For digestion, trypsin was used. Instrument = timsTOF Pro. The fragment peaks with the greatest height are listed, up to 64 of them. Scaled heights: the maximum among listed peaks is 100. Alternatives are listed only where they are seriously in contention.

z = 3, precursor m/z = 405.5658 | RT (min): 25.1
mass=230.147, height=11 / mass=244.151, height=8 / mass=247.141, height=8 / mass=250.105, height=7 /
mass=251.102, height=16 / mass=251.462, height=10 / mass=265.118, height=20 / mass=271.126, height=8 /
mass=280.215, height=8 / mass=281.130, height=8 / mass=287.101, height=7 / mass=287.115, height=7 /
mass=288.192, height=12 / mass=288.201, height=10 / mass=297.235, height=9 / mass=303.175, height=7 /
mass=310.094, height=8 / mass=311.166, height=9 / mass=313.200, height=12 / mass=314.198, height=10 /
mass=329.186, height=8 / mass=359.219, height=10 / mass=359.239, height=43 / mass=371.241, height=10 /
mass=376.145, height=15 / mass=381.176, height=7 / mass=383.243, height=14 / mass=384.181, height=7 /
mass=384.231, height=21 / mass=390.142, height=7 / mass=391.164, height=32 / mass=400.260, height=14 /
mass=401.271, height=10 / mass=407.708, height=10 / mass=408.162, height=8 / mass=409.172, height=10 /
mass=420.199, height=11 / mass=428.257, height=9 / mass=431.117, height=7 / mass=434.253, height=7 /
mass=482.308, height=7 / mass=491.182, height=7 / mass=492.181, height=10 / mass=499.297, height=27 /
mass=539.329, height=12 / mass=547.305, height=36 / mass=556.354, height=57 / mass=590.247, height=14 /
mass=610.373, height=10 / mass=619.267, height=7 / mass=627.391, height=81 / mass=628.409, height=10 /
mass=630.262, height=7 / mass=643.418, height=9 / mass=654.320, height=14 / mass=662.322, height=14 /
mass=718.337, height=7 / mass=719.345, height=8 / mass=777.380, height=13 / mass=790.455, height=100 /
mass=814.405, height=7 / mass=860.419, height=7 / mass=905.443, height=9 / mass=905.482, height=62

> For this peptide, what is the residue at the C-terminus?
K (lysine).

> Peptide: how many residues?
A total of 11 residues.

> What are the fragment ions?
400.26 -> y3, 556.35 -> y5, 627.39 -> y6, 314.20 -> y6²⁺, 790.46 -> y7, 905.48 -> y8, 383.24 -> y3-NH3, 482.31 -> y4-NH3, 539.33 -> y5-NH3, 384.23 -> internal-AGVR

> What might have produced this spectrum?
LVPDYAGVRPK
Confidence in the match: 98%
Other contenders: n/a

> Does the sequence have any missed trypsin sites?
Count: 0.

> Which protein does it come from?
Aminobutyraldehyde dehydrogenase (CCNA_03278, A0A0H3CB81), residues 309 to 319.

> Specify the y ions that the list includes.
y3, y5, y6, y7 and y8.